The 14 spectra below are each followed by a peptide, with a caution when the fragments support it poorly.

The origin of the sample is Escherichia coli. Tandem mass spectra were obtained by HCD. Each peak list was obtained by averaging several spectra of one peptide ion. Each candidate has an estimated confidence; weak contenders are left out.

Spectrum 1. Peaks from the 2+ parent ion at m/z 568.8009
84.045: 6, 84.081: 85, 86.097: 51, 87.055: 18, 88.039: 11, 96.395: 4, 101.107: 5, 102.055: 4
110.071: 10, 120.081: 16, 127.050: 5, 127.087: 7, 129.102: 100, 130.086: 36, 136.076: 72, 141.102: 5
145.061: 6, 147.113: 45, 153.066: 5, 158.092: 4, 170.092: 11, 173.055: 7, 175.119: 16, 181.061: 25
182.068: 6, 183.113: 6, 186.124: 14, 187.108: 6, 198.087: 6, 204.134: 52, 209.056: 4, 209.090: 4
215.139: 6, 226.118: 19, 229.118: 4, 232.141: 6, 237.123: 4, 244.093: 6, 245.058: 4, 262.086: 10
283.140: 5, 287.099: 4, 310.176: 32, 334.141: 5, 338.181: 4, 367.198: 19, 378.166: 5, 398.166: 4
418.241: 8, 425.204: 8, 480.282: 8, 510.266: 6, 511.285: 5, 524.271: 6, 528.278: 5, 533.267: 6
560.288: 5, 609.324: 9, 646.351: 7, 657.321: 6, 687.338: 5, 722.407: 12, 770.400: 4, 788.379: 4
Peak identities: y1 at 147.113; y2 at 204.134; y3 at 367.198; y4 at 480.282; y5 at 609.324; y6 at 722.407; y9++ at 511.285; b2 at 173.055; b3 at 287.099; b5 at 528.278; b6 at 657.321; b7 at 770.400; y1-H2O at 129.102; y1-NH3 at 130.086; y2-H2O at 186.124; y2-NH3 at 187.108; b4-NH3 at 398.166; b5-H2O at 510.266; a1 at 88.039; a2 at 145.061; precursor-NH3++ at 560.288; K-NH3 immonium at 84.081; L/I immonium at 86.097; N immonium at 87.055; K immonium at 101.107; Y immonium at 136.076
Leading candidate: DGNKLD(me)LYGK [99%]

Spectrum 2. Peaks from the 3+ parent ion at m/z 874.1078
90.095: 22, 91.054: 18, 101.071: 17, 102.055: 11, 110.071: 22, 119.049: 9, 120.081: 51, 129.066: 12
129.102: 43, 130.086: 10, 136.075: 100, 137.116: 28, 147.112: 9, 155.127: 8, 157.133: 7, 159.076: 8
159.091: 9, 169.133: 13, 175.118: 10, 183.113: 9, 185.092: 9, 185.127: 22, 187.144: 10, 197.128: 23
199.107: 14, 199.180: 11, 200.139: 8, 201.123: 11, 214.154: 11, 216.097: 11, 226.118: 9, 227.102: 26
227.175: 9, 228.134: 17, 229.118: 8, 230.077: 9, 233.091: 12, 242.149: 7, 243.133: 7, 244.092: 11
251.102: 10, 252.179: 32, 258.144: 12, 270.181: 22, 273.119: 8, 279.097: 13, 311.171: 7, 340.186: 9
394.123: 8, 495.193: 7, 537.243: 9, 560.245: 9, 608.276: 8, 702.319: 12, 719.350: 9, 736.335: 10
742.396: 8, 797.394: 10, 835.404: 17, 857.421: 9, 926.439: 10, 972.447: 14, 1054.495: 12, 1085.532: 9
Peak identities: y1 at 185.127; y6 at 742.396; y7 at 857.421; y8 at 972.447; y9 at 1085.532; b4 at 495.193; b5 at 608.276; b6 at 736.335; b7 at 835.404; Q immonium at 101.071; E immonium at 102.055; H immonium at 110.071
Leading candidate: NNEHIQVITSLTNALDDESVIER(+10) [90%]

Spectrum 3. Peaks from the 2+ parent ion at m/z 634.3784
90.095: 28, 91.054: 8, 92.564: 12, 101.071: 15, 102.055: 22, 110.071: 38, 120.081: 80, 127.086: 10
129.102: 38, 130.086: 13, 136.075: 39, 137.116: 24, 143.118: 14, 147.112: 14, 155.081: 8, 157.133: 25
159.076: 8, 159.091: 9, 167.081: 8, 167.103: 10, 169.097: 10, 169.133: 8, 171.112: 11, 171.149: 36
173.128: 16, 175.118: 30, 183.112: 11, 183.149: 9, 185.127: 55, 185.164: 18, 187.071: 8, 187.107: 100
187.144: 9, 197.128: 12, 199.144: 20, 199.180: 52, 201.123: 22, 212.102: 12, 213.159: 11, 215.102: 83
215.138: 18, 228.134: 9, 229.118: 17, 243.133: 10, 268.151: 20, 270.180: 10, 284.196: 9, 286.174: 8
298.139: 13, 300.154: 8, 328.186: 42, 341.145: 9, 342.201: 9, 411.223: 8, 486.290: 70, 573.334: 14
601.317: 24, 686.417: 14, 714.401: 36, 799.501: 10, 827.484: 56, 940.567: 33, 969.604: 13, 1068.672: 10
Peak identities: y1 at 185.127; y2 at 286.174; y4 at 486.290; y5 at 601.317; y6 at 714.401; y7 at 827.484; y8 at 940.567; b2 at 215.102; b3 at 328.186; a2 at 187.107; LLD internal at 342.201
Leading candidate: DVIILLDSITR(+10) [99%]

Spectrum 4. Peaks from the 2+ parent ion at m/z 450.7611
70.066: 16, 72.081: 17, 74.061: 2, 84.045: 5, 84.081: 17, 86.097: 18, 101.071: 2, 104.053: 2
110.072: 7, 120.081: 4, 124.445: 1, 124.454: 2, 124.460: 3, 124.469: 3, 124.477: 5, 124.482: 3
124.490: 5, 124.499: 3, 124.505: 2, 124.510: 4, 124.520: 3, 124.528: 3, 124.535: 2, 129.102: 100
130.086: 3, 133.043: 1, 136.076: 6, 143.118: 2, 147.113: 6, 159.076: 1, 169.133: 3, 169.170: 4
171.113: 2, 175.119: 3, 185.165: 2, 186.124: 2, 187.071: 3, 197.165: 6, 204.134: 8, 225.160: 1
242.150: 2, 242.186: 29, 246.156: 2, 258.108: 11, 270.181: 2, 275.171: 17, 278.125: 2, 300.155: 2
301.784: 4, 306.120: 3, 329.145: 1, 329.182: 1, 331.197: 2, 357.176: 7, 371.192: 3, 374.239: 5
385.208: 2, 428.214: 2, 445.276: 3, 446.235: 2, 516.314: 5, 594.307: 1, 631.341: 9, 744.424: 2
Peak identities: y1 at 147.113; y2 at 204.134; y3 at 275.171; y4 at 374.239; y5 at 445.276; y6 at 516.314; y7 at 631.341; y8 at 744.424; b2 at 270.181; b3 at 385.208; y1-NH3 at 130.086; y2-H2O at 186.124; a1 at 129.102; a2 at 242.186; AV-CO internal at 143.118; DA-CO internal at 159.076; AV internal at 171.113; DA internal at 187.071; AAV internal at 242.150; DAA internal at 258.108; LDA internal at 300.155; DAAV internal at 357.176; LDAA internal at 371.192; V immonium at 72.081; K-NH3 immonium at 84.081; L/I immonium at 86.097
Leading candidate: (cam)-VLDAAVAGK [99%]

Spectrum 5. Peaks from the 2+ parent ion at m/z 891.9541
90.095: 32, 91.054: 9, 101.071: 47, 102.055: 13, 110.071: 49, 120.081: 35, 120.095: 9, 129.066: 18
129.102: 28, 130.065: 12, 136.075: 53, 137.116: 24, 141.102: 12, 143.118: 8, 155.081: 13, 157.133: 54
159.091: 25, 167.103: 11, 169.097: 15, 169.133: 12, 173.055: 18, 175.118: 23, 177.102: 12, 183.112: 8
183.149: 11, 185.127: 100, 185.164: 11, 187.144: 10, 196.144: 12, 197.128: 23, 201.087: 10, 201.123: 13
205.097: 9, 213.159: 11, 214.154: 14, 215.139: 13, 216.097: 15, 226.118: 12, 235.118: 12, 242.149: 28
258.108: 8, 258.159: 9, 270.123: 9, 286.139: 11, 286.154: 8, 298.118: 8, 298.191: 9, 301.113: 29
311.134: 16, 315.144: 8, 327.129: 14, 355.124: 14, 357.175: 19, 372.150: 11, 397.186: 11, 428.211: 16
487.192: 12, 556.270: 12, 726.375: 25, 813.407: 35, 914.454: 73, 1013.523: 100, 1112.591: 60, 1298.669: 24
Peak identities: y4 at 428.211; y5 at 556.270; y7 at 726.375; y8 at 813.407; y9 at 914.454; y10 at 1013.523; y11 at 1112.591; y12 at 1298.669; b2 at 185.127; b3 at 242.149; b4 at 357.175; a2 at 157.133; a3 at 214.154; AG internal at 129.066; GD internal at 173.055; VT-H2O internal at 183.112; VT internal at 201.123; WV-CO internal at 258.159; IGD internal at 286.139; WV internal at 286.154; GDQ internal at 301.113; QW internal at 315.144; QAGD internal at 372.150; GDQW internal at 487.192; Q immonium at 101.071; W immonium at 159.091
Leading candidate: AIGDQWVVTSGLQAGDR(+10) [99%]

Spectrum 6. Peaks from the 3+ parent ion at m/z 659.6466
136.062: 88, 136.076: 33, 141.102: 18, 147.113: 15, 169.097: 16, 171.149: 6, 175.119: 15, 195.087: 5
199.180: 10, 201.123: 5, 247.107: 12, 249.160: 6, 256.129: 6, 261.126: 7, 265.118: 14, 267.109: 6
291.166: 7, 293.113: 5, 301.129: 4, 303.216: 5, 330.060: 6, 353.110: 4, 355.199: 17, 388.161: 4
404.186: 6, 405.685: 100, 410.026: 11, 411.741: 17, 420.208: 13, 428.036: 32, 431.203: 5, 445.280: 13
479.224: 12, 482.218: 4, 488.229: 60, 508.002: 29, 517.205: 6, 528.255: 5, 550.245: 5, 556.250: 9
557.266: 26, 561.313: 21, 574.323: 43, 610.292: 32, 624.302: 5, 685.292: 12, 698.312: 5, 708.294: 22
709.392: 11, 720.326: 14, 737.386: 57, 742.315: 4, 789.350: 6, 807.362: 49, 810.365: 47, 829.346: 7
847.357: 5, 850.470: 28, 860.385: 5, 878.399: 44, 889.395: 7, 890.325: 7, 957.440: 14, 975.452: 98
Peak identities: y1 at 147.113; y3 at 291.166; y4 at 420.208; y5 at 557.266; y6 at 720.326; y7 at 807.362; y7++ at 404.186; y8 at 878.399; y9 at 975.452; y9++ at 488.229; b5 at 889.395; y7-H2O at 789.350; y8-H2O at 860.385; y9-H2O at 957.440; y9-H2O++ at 479.224; PAS internal at 256.129; SYH internal at 388.161; SYHE internal at 517.205; PASYH internal at 556.250; PASYHE internal at 685.292; Y immonium at 136.076
Leading candidate: (hex)-LLKEY(ph)LPASYHEGSK [99%]

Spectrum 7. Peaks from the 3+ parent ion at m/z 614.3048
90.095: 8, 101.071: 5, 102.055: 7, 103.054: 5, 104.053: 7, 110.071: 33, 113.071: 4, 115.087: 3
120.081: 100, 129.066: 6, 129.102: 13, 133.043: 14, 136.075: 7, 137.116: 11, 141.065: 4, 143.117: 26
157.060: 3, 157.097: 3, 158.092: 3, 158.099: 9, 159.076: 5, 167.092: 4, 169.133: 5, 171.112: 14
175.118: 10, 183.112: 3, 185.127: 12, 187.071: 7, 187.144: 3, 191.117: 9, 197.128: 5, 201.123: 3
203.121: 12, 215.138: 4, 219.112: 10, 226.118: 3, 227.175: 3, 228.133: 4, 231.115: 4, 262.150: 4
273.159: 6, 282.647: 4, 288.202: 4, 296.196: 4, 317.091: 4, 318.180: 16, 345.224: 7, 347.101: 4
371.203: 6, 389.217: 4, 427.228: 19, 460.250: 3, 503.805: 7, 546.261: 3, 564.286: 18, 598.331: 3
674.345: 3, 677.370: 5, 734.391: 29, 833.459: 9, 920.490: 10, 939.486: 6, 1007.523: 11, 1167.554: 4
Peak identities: y1 at 185.127; y4 at 427.228; y5 at 564.286; y5++ at 282.647; y6 at 677.370; y7 at 734.391; y8 at 833.459; y9 at 920.490; y10 at 1007.523; y11 at 1167.554; b2 at 171.112; b3 at 318.180; b4 at 389.217; b7 at 674.345; b4-H2O at 371.203; a2 at 143.117; GA-CO internal at 101.071; GA internal at 129.066; VG-CO internal at 129.102; VG internal at 157.097; GE-CO internal at 159.076; GE internal at 187.071; FA-CO internal at 191.117; FA internal at 219.112; AVG internal at 228.133; GEC(cam) internal at 347.101; E immonium at 102.055; H immonium at 110.071; F immonium at 120.081; C(cam) immonium at 133.043
Leading candidate: GLFAVGEC(cam)SSVGLHGANR(+10) [99%]

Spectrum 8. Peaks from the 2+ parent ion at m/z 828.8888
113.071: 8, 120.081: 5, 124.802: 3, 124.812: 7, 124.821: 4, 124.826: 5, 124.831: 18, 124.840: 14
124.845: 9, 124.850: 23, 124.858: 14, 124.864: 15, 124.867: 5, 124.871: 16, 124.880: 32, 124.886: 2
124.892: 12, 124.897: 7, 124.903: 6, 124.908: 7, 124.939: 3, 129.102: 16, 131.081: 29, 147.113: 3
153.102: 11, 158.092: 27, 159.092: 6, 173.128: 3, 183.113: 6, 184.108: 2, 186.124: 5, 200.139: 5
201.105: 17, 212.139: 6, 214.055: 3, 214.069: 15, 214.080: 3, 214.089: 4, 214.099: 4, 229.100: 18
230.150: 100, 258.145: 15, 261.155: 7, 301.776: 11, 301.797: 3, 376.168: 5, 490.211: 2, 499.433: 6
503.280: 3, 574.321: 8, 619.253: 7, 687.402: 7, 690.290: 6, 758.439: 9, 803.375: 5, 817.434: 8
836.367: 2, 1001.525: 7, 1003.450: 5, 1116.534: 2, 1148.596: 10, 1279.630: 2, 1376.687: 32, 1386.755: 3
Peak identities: y1 at 147.113; y2 at 261.155; y4 at 503.280; y5 at 574.321; y6 at 687.402; y7 at 758.439; y9 at 1001.525; y10 at 1148.596; y11 at 1279.630; y12 at 1376.687; y1-H2O at 129.102; b2-H3PO4 at 183.113; F immonium at 120.081
Leading candidate: T(ph)VPMFNEALAELNK [90%]

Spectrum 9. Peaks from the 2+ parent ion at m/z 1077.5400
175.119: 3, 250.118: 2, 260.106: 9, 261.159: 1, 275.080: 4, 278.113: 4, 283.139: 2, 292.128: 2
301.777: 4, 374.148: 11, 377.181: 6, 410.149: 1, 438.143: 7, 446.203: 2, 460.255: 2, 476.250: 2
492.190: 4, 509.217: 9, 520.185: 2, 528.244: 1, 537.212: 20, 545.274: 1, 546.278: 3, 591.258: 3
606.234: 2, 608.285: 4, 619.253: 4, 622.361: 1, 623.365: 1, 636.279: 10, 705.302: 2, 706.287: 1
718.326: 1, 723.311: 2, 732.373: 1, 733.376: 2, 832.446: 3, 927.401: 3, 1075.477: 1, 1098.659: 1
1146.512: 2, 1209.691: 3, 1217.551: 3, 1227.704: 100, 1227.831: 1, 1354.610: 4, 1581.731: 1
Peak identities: y1 at 175.119; y4 at 546.278; y6 at 718.326; y9 at 1075.477; y10 at 1146.512; y11 at 1217.551; y12 at 1354.610; y14 at 1581.731; b2 at 261.159; b4 at 460.255
Leading candidate: IFAQLNLHAAEVEGDSFHR [90%]

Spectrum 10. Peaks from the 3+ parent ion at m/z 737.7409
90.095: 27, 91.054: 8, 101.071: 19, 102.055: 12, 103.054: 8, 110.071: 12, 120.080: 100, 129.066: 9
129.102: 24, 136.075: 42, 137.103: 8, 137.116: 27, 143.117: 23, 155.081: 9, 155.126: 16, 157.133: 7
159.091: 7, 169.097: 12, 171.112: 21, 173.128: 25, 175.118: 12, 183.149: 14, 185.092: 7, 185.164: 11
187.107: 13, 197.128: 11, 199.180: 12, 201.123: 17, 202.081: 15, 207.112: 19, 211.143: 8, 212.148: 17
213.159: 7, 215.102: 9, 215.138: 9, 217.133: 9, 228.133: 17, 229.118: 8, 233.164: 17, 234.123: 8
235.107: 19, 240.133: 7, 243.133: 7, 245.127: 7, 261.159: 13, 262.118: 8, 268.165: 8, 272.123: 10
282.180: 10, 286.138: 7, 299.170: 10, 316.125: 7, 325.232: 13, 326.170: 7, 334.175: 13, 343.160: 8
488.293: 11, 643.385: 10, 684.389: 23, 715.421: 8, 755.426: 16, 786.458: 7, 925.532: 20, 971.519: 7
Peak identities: y6 at 684.389; y7 at 755.426; y9 at 925.532; b2 at 171.112; b3 at 334.175; a2 at 143.117; E immonium at 102.055; Y immonium at 136.075
Leading candidate: AVYAC(cam)DPALILVGLAGSELIR(+10) [90%]

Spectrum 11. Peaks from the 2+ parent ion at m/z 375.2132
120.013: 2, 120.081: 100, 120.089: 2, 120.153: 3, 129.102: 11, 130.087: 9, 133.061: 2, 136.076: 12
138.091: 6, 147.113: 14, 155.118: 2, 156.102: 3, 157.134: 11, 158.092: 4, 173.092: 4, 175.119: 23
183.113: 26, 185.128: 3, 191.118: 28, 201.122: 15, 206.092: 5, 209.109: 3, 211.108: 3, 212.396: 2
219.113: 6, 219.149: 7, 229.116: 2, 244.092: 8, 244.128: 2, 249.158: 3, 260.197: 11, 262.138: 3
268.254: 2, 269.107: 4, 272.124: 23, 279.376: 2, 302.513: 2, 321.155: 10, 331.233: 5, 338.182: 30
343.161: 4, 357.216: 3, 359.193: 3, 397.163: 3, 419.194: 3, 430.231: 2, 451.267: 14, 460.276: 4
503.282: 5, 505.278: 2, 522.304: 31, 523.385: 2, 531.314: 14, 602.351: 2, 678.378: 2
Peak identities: y1 at 147.113; y2 at 260.197; y3 at 331.233; y4 at 460.276; y5 at 531.314; y6 at 678.378; b2 at 219.113; b4 at 419.194; y1-H2O at 129.102; y1-NH3 at 130.087; a2 at 191.118; AEA internal at 272.124; F immonium at 120.081
Leading candidate: AFAEAIK [99%]

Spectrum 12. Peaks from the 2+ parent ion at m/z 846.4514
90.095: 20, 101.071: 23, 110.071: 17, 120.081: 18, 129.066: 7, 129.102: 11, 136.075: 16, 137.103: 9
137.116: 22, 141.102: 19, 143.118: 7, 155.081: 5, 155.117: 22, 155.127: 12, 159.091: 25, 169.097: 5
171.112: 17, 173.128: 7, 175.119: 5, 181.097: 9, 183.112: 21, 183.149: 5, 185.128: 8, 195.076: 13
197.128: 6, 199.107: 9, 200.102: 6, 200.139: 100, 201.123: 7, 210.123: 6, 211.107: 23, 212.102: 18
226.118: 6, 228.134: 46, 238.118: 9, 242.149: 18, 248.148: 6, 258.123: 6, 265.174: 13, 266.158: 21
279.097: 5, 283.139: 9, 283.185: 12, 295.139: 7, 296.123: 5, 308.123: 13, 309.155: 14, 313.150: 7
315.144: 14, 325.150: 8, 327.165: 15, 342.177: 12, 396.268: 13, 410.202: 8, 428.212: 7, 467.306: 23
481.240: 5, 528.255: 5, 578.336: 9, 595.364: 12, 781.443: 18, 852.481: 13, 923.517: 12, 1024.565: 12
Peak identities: y1 at 155.127; y2 at 283.185; y3 at 396.268; y4 at 467.306; y5 at 595.364; y6 at 781.443; y7 at 852.481; y8 at 923.517; y9 at 1024.565; b2 at 228.134; b3 at 342.177; y1-H2O at 137.116; y2-H2O at 265.174; y2-NH3 at 266.158; y5-NH3 at 578.336; b2-H2O at 210.123; b2-NH3 at 211.107; b3-NH3 at 325.150; a2 at 200.139; PT-CO internal at 171.112; PT-H2O internal at 181.097; AL internal at 185.128; PT internal at 199.107; QA internal at 200.102; NP internal at 212.102; LQ internal at 242.149; AW internal at 258.123; NPT-H2O internal at 295.139; PTQ-H2O internal at 309.155; NPT internal at 313.150; WQ internal at 315.144; PTQ internal at 327.165; PTQT internal at 428.212; Q immonium at 101.071; W immonium at 159.091
Leading candidate: NINPTQTAAWQALQK(+8) [99%]

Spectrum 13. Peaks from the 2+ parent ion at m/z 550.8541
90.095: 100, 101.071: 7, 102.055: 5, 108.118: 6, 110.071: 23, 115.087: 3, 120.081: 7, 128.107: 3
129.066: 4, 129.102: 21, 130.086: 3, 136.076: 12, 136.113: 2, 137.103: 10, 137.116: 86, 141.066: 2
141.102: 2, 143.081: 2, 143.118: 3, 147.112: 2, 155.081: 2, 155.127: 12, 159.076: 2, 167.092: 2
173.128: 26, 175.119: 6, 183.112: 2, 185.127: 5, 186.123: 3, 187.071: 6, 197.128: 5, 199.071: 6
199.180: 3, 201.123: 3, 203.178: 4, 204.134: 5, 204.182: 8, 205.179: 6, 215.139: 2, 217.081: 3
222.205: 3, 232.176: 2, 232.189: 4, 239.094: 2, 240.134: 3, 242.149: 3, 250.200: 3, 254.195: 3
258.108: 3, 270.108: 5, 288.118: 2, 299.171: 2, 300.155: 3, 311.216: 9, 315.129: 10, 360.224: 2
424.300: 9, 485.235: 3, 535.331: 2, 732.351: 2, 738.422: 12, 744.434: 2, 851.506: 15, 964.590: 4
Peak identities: y1 at 155.127; y2 at 254.195; y3 at 311.216; y4 at 424.300; y7 at 738.422; y8 at 851.506; y9 at 964.590; b2 at 250.200; y1-H2O at 137.116; y5-NH3 at 535.331; b2-H2O at 232.189; a2 at 222.205; Q immonium at 101.071; E immonium at 102.055
Leading candidate: K(+8)IIGEQLGVK(+8) [90%]

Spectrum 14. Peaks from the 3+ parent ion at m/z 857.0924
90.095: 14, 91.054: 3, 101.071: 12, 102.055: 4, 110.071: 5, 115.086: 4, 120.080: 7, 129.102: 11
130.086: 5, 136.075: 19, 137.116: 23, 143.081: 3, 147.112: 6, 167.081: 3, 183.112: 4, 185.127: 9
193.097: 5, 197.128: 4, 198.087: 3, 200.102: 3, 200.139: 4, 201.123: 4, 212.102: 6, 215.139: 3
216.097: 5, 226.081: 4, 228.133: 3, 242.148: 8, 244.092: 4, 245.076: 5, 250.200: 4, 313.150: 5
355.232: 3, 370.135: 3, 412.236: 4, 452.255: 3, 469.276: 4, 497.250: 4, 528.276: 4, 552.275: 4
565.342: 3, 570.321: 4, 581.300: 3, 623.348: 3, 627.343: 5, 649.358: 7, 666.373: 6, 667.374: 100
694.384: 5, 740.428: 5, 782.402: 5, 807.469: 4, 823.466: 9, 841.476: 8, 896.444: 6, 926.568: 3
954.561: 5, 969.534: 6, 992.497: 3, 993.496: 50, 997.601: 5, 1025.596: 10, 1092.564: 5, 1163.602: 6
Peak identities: y2-NH3 at 216.097; b7-H2O at 782.402; Q immonium at 101.071; E immonium at 102.055
Leading candidate: IK(deam)SLDELQDGSQVAVPN(deam)DPTNLGR(cit) [20%] or IK(deam)SLDELQDGSQVAVPNDPTN(deam)LGR(cit) [15%] or IK(deam)SLDELQDGSQ(deam)VAVPNDPTNLGR(cit) [10%] or IK(deam)SLDELQ(deam)DGSQVAVPNDPTNLGR(cit) [10%]
The peaks do not settle the modification site.